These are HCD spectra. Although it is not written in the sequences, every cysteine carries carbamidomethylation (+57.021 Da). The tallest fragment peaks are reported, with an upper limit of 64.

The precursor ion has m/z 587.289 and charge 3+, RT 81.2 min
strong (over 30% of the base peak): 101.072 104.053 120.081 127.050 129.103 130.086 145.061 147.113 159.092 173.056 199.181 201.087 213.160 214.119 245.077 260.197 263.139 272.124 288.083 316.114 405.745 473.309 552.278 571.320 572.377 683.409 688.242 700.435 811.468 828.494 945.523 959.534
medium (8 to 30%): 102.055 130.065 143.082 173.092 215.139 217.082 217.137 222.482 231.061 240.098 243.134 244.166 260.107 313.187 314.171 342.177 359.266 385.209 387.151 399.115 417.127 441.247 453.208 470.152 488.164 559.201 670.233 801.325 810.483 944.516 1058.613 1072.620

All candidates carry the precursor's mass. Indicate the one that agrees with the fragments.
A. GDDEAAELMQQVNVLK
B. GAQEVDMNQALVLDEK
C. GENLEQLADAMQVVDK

The answer is GDDEAAELMQQVNVLK, option A. Ion types: b and y; matched: 16 for A, 1 for B and 1 for C.

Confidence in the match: high
Labelled peaks:
147.11	y1+ +K
260.20	y2+ +L
359.27	y3+ +V
473.31	y4+ +N
572.38	y5+ +V
700.44	y6+ +Q
828.49	y7+ +Q
959.53	y8+ +M
1072.62	y9+ +L
173.06	b2+ +GD
288.08	b3+ +D
417.13	b4+ +E
488.16	b5+ +A
559.20	b6+ +A
688.24	b7+ +E
801.33	b8+ +L
129.10	y1-H2O+
130.09	y1-NH3+
683.41	y6-NH3+
811.47	y7-NH3+
399.12	b4-H2O+
470.15	b5-H2O+
670.23	b7-H2O+
145.06	a2+
143.08	internal AA
173.09	internal EA-CO
201.09	internal EA
213.16	internal VL
214.12	internal VN
215.14	internal EL-CO
217.08	internal DE-CO
231.06	internal DD
243.13	internal EL
245.08	internal DE
260.11	internal MQ
272.12	internal EAA
313.19	internal VNV
314.17	internal AEL
316.11	internal DEA
342.18	internal QVN
385.21	internal AAEL
387.15	internal DEAA
441.25	internal QVNV
101.07	immonium Q
102.06	immonium E
104.05	immonium M